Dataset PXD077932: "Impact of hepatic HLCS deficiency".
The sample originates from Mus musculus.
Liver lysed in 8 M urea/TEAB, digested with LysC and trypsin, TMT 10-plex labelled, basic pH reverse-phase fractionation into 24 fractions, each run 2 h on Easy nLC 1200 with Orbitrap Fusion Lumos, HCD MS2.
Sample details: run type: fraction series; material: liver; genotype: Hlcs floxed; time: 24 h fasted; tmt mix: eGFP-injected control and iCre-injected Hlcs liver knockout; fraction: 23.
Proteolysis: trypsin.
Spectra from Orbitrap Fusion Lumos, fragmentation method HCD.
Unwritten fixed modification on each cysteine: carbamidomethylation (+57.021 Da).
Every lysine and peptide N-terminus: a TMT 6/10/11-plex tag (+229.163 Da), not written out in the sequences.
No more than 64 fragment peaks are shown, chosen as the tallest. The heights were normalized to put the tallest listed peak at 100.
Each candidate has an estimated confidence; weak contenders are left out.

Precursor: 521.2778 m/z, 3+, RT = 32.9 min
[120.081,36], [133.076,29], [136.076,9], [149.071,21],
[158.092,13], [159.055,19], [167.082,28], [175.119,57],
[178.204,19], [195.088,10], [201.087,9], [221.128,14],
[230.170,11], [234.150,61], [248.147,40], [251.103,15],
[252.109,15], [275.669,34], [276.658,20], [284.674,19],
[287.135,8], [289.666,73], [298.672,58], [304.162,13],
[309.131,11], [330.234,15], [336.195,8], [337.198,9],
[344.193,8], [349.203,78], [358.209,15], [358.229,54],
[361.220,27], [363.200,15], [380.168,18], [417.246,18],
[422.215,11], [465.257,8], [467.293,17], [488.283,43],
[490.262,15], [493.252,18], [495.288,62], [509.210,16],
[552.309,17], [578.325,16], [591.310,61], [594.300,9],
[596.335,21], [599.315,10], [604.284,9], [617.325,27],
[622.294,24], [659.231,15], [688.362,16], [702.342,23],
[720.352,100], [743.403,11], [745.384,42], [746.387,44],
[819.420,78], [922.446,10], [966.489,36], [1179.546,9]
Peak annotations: 120.081 is imm. F, 158.092 is y1-17, 175.119 is y1, 230.170 is intact tag, 248.147 is b2^2+, 289.666 is b3-18^2+, 298.672 is b3^2+, 330.234 is a1, 344.193 is y3-17, 358.229 is b1, 361.220 is y3, 363.200 is b4-18^2+, 467.293 is a2, 490.262 is y4, 495.288 is b2, 578.325 is b3-18, 591.310 is y5, 596.335 is b3, 702.342 is y6-18, 720.352 is y6, 743.403 is b4, 819.420 is y7, 966.489 is y8
What it could be:
- QHTFVETESVR, probability 99%
Mods: only the fixed ones
Calculated monoisotopic mass: 1560.8099 Da
Protein: Coatomer subunit delta (Arcn1, Q5XJY5)
Organism: Mus musculus
Precursor neutral mass: 1560.812 Da
Residues whose order the peaks leave open: S9-V10